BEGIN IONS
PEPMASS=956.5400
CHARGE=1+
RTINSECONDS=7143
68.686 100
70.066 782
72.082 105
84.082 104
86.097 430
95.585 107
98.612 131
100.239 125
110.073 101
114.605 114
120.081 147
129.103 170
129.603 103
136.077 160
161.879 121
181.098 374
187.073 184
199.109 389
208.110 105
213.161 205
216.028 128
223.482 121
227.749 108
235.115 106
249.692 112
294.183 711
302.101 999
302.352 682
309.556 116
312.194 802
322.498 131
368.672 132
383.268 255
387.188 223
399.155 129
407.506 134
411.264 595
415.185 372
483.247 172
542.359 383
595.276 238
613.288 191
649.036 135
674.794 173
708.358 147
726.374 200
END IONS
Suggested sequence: GEDLPTIVI
How sure: very high
Mass error: +10.6 ppm
Matched intensity: 57%
Cleavages seen: 5 of 8
From protein: BOS complex subunit NCLN (NCLN, Q969V3)
Location: 213-221
Precursor neutral mass: 955.533 Da
Residues the ladder does not order: G1-E2, P5-T6, V8-I9
Peak assignments: 70.066 (immonium P) | 72.082 (immonium V) | 86.097 (immonium L/I) | 187.073 (b2) | 213.161 (y2-H2O) | 294.183 (internal LPT-H2O) | 302.101 (b3) | 312.194 (internal LPT) | 387.188 (a4) | 411.264 (internal PTIV) | 415.185 (b4) | 542.359 (y5) | 595.276 (b6-H2O) | 613.288 (b6) | 708.358 (b7-H2O) | 726.374 (b7)

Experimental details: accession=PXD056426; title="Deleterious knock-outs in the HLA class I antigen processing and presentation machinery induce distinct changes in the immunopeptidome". The biological material was derived from Homo sapiens. Recorded for this sample: strain: HAP1; material: cultured cells; extract: HLA class I immunopeptides (W6/32 immunoprecipitation). Protease digestion: not performed. Peptides were fragmented with HCD and the spectra were recorded on Q Exactive HF.